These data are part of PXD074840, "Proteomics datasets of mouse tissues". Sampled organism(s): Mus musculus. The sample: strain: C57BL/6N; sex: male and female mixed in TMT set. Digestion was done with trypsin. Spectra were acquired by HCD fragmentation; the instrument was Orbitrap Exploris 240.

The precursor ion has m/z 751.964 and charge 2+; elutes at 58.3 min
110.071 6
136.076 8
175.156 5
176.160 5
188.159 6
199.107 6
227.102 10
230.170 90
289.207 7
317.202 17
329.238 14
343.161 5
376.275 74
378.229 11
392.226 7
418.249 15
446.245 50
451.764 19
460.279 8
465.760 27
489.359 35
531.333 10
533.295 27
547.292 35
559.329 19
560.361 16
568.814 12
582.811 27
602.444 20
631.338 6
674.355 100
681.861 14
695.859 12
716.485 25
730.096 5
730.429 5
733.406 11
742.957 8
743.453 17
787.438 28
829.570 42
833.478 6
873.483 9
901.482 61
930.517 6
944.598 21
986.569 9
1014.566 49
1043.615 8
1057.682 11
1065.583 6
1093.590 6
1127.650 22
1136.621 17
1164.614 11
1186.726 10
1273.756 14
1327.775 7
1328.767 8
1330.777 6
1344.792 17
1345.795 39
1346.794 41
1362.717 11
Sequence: (tmt)-SEIDLNLIK(tmt)
How sure: firm
Modifications: a TMT 6/10/11-plex tag on the N-terminus and a TMT 6/10/11-plex tag on K9
Chemical formula: C62[13C]8H121N13[15N]2O20
Matched intensity: 60%
Species: Mus musculus
Measured neutral mass: 1501.913 Da
Identified fragments:
376.275 y1
489.359 y2
602.444 y3
716.485 y4
829.570 y5
944.598 y6
1057.682 y7
1186.726 y8
317.202 b1
446.245 b2
559.329 b3
674.355 b4
787.438 b5
901.482 b6
1014.566 b7
1127.650 b8
289.207 a1
418.249 a2
531.333 a3
873.483 a6
986.569 a7
742.957 prec-H2O 2+
743.453 prec-NH3 2+
343.161 int. DLN
230.170 intact tag